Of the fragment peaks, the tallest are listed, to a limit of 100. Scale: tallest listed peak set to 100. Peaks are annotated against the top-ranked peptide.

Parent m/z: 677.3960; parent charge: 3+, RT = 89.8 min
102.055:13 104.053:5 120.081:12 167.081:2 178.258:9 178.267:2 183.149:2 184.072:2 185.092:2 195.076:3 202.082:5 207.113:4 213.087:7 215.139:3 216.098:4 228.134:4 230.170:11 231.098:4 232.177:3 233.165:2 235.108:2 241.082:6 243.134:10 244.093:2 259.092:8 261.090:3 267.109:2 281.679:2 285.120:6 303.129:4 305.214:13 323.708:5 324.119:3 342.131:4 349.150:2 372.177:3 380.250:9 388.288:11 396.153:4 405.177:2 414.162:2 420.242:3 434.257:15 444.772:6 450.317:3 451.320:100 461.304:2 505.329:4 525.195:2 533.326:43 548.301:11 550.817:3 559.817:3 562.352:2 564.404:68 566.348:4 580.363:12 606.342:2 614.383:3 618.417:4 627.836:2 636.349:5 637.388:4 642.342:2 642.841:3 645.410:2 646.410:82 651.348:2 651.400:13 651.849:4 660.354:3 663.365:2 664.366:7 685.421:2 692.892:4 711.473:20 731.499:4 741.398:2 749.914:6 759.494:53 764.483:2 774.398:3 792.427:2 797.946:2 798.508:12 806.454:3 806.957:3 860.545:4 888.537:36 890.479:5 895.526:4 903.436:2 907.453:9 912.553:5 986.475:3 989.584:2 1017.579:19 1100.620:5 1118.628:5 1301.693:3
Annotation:
102.055: immonium E
120.081: immonium F
184.072: NS-18 internal
202.082: NS internal
207.113: SF-28 internal
213.087: ET-18 internal
215.139: LE-28 internal
216.098: TN internal
231.098: ET internal
235.108: SF internal
241.082: EE-18 internal
243.134: LE internal
259.092: EE internal
285.120: TNS-18 internal
303.129: TNS internal
305.214: tag ion
349.150: NSF internal
372.177: LEE internal
434.257: b1
451.320: y1
505.329: a2
533.326: b2
564.404: y2
618.417: a3
627.836: y8-17(2+)
636.349: y8(2+)
646.410: b3
692.892: y9(2+)
711.473: y3
731.499: a4
759.494: b4
798.508: y4
860.545: a5
888.537: b5
895.526: y5-17
912.553: y5
989.584: a6
1017.579: b6
1100.620: b7-18
1118.628: b7
1301.693: b9-18
Candidate: [TMTpro]-EVLLEETNSFLK[TMTpro]
P(correct): 99%
Lower-ranked matches: -
Modifications: a TMTpro tag on the N-terminus and a TMTpro tag on K12
Chemical formula: C80[13C]14H154N16[15N]4O28
Explained intensity: 72%
Bond coverage: 11 of 11
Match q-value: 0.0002
Protein: Myocardial zonula adherens protein (Myzap, Q3UIJ9)
Residues: 265-276
Organism: Mus musculus
Observed mass: 2029.166 Da
Order taken from the database: none

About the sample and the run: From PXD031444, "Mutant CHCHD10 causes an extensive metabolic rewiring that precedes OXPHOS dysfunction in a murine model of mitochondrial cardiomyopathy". The sample comes from Mus musculus. Digestion enzyme: trypsin. Fragmentation by HCD; spectra measured on Orbitrap Fusion Lumos.